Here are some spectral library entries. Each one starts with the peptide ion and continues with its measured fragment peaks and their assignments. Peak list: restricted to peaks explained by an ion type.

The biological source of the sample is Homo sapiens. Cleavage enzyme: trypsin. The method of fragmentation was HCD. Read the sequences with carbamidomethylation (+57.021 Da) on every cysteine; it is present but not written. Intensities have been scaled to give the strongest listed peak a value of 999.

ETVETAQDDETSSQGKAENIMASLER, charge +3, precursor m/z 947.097
102.055 173 a1
173.128 120 internal-TV-CO
175.118 207 y1
201.123 190 internal-TV
203.102 209 a2
213.086 924 b2-H2O
229.117 360 internal-VE
231.097 591 b2
312.154 902 b3-H2O
330.165 327 b3
441.195 247 b4-H2O
459.206 207 b4
504.277 202 y4
542.245 269 b5-H2O
575.315 318 y5
613.279 158 b6-H2O
706.353 433 y6
810.901 156 y15²⁺
811.398 184 y15²⁺+i
819.448 113 y7
861.424 255 y16²⁺
925.937 164 y17²⁺
933.476 286 y8
983.461 303 y18²⁺
1040.975 779 y19²⁺
1062.525 246 y9
1095.994 163 y20-H2O²⁺
1096.496 433 y20-NH3²⁺
1105.003 620 y20²⁺
1105.504 999 y20²⁺+i
1133.553 466 y10
1140.521 900 y21²⁺
1182.521 164 y22-NH3²⁺
1191.049 977 y22²⁺
1246.571 185 y23-H2O²⁺
1255.578 583 y23²⁺
1305.115 149 y24²⁺
1318.671 272 y12
Estimated probability: 99%

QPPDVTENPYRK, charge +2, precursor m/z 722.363
101.071 18 a1
129.102 131 y1-H2O
136.075 19 imm(Y)
185.092 25 internal-PD-CO
198.123 26 a2
208.107 396 b2-H2O
209.091 131 b2-NH3
213.086 181 internal-PD
306.144 18 b3-NH3
312.153 24 internal-PDV
420.186 50 b4-H2O
421.172 154 b4-NH3
503.770 27 y8²⁺
520.237 56 b5-NH3
563.329 132 y4
609.809 135 y10²⁺
621.279 27 b6-NH3
649.307 102 b11²⁺
658.330 55 y11²⁺
658.835 66 y11²⁺+i
677.372 112 y5
713.358 554 prec-H2O²⁺
713.854 999 prec-NH3²⁺
806.410 75 y6
890.433 21 y7-NH3
907.460 228 y7
1006.516 107 y8
1121.544 48 y9
1218.606 341 y10
Estimated probability: 99%